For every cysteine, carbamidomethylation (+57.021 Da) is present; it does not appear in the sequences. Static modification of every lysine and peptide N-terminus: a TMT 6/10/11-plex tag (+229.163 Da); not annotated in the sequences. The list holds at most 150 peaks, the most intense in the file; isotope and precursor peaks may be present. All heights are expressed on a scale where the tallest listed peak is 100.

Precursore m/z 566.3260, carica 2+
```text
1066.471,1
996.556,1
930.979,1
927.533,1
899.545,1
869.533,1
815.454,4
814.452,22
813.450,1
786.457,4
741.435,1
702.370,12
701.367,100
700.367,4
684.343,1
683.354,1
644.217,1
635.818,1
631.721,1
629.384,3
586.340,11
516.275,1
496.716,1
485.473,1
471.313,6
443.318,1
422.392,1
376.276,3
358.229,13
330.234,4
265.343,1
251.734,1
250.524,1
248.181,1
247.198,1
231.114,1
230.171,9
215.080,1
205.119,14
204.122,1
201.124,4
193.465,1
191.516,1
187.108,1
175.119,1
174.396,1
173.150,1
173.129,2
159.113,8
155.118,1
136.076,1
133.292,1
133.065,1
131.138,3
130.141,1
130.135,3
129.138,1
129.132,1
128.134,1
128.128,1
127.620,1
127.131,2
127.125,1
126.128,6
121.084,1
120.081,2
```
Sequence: QIDDILSV - 0.99
Formula: C47[13C]4H87N10[15N]O17
Calculated monoisotopic mass: 1130.6386 Da
Share of listed intensity explained: 86%
Bond coverage: 6 of 7
From protein: Aldo-keto reductase family 1 member A1 (AKR1A1, P14550)
Termini: one end was not made by the enzyme
Order not fixed by the main ion series: S7-V8
Peak assignments: 126.128 = reporter ion, 127.125 = reporter ion, 127.131 = reporter ion, 128.128 = reporter ion, 128.134 = reporter ion, 129.132 = reporter ion, 129.138 = reporter ion, 130.135 = reporter ion, 130.141 = reporter ion, 131.138 = reporter ion, 173.129 = LS-CO internal, 187.108 = y2-H2O, 201.124 = LS internal, 205.119 = y2, 230.171 = cleaved tag, 330.234 = a1, 358.229 = b1, 443.318 = a2, 471.313 = b2, 586.340 = b3, 683.354 = b4-H2O, 684.343 = b4-NH3, 701.367 = b4, 702.370 = b4 isotope, 786.457 = a5, 814.452 = b5, 815.454 = b5 isotope, 899.545 = a6, 927.533 = b6, 996.556 = b7-H2O

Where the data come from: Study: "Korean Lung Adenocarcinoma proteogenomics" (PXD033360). Sample source (organism): Homo sapiens. Sample details: material: lung tissue; clinical group: never-smoker lung adenocarcinoma without EGFR or ALK alteration; extract: tryptic peptides, high-pH reversed-phase fraction, global proteome; fraction: 9. Peptides were produced with trypsin as the protease. MS instrument: Q Exactive | fragmentation: HCD.